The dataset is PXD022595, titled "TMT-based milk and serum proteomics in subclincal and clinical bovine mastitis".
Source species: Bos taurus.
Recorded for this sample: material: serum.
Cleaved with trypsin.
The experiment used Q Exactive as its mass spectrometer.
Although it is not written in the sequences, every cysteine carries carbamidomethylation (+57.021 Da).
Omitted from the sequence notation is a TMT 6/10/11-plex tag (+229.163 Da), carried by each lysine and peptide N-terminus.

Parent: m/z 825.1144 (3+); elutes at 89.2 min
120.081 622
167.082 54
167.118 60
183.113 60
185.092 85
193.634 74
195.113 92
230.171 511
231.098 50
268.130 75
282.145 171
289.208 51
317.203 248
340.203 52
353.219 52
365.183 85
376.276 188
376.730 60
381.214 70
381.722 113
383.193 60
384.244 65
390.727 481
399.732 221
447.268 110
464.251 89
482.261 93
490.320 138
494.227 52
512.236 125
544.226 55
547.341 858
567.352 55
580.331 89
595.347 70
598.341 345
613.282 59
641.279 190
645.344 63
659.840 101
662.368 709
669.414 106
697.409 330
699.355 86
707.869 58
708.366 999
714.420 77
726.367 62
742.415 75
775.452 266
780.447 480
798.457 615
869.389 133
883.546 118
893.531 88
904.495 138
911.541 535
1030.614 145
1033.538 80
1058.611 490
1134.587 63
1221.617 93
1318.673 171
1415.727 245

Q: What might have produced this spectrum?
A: SPPSVTLFPPSTEELN(+0.98)GNK
Assignment confidence: 0.99

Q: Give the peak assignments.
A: 708.366 y(11)++ | 547.341 y(3)+ | 662.368 y(4)+ | 120.081 Imm-F | 798.457 b(6)+ | 911.541 b(7)+ | 230.171 cleaved tag | 1058.611 b(8)+ | 780.447 b(6)-H2O+ | 598.341 b(4)+ | 697.409 b(5)+ | 775.452 y(5)+ | 317.203 b(1)+ | 1415.727 y(11)+ | 641.279 int. PPSTEE | 376.276 y(1)+ | 1318.673 y(10)+ | 282.145 int. PPS | 1030.614 a(8)+ | 490.320 y(2)+ | 904.495 y(6)+ | 512.236 int. PPSTE | 883.546 a(7)+ | 669.414 a(5)+ | 659.840 y(10)++ | 482.261 int. PPSVT | 1221.617 y(9)+ | 195.113 int. PP | 580.331 b(4)-H2O+ | 893.531 b(7)-H2O+ | 699.355 y(11)-H2O++ | 185.092 int. PS | 1033.538 y(7)+ | 381.214 int. PPSV | 595.347 int. PPSVTL | 1134.587 y(8)+ | 645.344 y(4)-NH3+ | 167.118 int. PP-CO | 383.193 int. PPST | 544.226 int. PSTEE | 167.082 int. PS-H2O | 289.208 a(1)+ | 231.098 int. TE

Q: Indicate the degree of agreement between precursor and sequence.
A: The m/z should be 825.1124 in theory, so the error is +2.4 ppm.

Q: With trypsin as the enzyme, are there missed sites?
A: Missed sites: 0.